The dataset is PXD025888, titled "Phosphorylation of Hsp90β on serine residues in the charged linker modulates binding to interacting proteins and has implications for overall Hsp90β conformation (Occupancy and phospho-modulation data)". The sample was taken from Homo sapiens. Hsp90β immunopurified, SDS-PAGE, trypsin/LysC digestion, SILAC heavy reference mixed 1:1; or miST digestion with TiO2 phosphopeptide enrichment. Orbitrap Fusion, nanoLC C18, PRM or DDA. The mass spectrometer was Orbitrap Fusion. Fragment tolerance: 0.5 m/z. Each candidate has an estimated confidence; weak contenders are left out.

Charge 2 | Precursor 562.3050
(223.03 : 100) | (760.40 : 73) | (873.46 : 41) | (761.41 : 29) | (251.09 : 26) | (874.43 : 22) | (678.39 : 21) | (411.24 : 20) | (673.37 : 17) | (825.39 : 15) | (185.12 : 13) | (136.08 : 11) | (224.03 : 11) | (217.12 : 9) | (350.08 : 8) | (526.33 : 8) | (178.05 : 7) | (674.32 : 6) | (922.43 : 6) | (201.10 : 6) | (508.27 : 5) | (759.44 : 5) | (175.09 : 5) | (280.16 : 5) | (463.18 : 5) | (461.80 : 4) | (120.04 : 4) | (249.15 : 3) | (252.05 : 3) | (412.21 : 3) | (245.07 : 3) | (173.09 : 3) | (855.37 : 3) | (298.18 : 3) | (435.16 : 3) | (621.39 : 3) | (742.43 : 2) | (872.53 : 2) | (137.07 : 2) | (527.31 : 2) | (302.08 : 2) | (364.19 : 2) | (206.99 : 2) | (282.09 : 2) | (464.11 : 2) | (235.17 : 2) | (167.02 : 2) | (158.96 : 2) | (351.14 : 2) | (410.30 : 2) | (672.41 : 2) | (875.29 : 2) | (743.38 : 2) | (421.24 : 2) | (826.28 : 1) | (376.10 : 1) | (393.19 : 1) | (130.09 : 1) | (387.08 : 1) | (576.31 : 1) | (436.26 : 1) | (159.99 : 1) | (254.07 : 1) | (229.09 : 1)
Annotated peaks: y1 185.12 | y2 298.18 | y3 411.24 | y4 526.33 | y5 673.37 | y6 760.40 | y7 873.46 | b2 251.09 | y2-H2O 280.16 | y4-H2O 508.27 | y6-H2O 742.43 | b8-NH3 922.43 | a2 223.03 | Imm-F 120.04 | Imm-Y 136.08 | y3 isotope 412.21 | y4 isotope 527.31 | y5 isotope 674.32 | y6 isotope 761.41 | y7 isotope 874.43
Proposed peptide: SYISFDILR[Label:13C(6)15N(4)] [confident]
PTMs: a heavy SILAC label on R9 | Elemental formula: C46[13C]6H80N8[15N]4O15 | Matched intensity: 71% | Backbone bonds with an ion: 7 of 8 | Neutral mass: 1122.595 Da